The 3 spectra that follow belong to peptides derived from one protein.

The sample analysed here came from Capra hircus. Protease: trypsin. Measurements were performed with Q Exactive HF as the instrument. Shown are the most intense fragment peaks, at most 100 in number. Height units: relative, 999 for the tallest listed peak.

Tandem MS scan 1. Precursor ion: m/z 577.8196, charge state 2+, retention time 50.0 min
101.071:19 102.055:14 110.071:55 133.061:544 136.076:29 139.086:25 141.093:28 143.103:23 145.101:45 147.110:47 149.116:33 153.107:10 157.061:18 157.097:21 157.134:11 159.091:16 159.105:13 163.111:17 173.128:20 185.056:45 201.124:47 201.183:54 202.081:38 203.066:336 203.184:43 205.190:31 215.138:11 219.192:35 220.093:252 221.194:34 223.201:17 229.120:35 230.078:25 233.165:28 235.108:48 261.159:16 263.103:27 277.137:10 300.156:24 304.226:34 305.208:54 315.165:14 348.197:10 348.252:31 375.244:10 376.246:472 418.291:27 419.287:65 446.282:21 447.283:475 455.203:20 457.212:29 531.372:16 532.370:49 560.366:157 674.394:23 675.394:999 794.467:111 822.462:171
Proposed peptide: [iTRAQ8plex]-AAIDFLSN (99%)
Peaks accounted for:
m/z 675.394: b4
m/z 133.061: y1
m/z 447.283: b2
m/z 376.246: b1
m/z 203.066: y2-NH3
m/z 220.093: y2
m/z 822.462: b5
m/z 560.366: b3
m/z 794.467: a5
m/z 419.287: a2
m/z 532.370: a3
m/z 235.108: internal-DF-CO
m/z 201.124: internal-LS
m/z 202.081: y2-H2O
m/z 348.252: a1
m/z 233.165: internal-FL-CO
m/z 263.103: internal-DF
m/z 300.156: internal-AID
m/z 173.128: internal-LS-CO
m/z 261.159: internal-FL
m/z 315.165: y3-H2O

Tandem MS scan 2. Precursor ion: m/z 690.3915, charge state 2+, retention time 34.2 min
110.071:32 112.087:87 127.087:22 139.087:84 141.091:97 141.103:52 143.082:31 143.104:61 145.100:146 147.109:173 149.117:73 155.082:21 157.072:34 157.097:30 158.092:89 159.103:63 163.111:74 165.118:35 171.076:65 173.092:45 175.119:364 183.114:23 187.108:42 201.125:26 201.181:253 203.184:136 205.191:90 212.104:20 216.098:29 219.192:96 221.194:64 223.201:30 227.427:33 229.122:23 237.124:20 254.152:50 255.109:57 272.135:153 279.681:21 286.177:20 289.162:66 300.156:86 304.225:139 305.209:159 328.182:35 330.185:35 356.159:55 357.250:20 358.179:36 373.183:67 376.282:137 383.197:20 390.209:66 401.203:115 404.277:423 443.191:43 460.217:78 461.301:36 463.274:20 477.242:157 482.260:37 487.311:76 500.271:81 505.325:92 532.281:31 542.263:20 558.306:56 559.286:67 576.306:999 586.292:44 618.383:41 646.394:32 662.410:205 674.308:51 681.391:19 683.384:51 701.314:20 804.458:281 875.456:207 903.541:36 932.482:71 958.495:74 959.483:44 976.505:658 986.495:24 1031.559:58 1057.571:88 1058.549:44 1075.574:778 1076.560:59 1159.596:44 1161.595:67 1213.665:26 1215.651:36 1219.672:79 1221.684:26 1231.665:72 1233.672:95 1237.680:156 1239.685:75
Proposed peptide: [iTRAQ8plex]-VTAIDVSTNR (99%)
Peaks accounted for:
m/z 576.306: y5
m/z 976.505: y9
m/z 404.277: b1
m/z 175.119: y1
m/z 875.456: y8
m/z 477.242: y4
m/z 272.135: y2-NH3
m/z 376.282: a1
m/z 401.203: internal-TAID
m/z 505.325: b2
m/z 158.092: y1-NH3
m/z 112.087: imm. R-NH3
m/z 300.156: internal-AID
m/z 460.217: y4-NH3
m/z 487.311: b2-H2O
m/z 958.495: y9-H2O
m/z 373.183: y3-NH3
m/z 559.286: y5-NH3
m/z 390.209: y3
m/z 289.162: y2
m/z 558.306: y5-H2O
m/z 674.308: y6-NH3
m/z 173.092: internal-TA
m/z 959.483: y9-NH3
m/z 187.108: internal-VS
m/z 903.541: b6
m/z 216.098: internal-TN
m/z 155.082: internal-TA-H2O
m/z 286.177: internal-TAI
m/z 681.391: precursor-H2O^2+

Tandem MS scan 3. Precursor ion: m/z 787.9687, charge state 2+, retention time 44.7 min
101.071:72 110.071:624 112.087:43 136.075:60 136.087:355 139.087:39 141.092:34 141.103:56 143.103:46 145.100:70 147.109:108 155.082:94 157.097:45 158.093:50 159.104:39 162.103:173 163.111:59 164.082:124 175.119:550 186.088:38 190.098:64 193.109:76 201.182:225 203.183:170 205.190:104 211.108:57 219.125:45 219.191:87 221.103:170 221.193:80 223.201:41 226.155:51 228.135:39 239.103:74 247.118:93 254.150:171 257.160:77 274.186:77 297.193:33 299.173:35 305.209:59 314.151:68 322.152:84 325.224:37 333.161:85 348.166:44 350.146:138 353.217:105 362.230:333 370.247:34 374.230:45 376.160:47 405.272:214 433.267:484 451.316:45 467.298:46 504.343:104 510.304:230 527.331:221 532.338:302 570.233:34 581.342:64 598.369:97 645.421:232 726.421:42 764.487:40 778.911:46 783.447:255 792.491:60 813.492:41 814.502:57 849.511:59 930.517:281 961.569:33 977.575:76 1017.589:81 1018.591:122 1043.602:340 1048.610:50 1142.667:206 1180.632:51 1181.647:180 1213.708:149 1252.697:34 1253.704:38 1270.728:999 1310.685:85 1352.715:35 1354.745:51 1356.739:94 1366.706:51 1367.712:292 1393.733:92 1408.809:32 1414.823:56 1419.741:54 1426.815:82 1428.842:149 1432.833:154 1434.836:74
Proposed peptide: [iTRAQ8plex]-GAVLFGQAPGVVR (99%)
Peaks accounted for:
m/z 175.119: y1
m/z 433.267: b2
m/z 1043.602: y10
m/z 362.230: b1
m/z 532.338: b3
m/z 930.517: y9
m/z 783.447: y8
m/z 645.421: b4
m/z 510.304: y5-NH3
m/z 527.331: y5
m/z 405.272: a2
m/z 1142.667: y11
m/z 254.150: internal-PGV
m/z 1213.708: y12
m/z 353.217: internal-PGVV
m/z 504.343: a3
m/z 598.369: y6
m/z 257.160: y2-NH3
m/z 274.186: y2
m/z 977.575: b7
m/z 101.071: imm. Q
m/z 581.342: y6-NH3
m/z 792.491: b5
m/z 849.511: b6
m/z 1048.610: b8
m/z 158.093: y1-NH3
m/z 112.087: imm. R-NH3
m/z 726.421: y7

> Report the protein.
Heat shock protein family A (Hsp70) member 12B (HSPA12B, A0A8C2QV35).

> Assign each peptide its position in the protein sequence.
GAVLFGQAPGVVR (523-535), VTAIDVSTNR (713-722), AAIDFLSN (726-733).

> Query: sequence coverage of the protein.
They cover 4% of the protein, 31 of its 733 residues.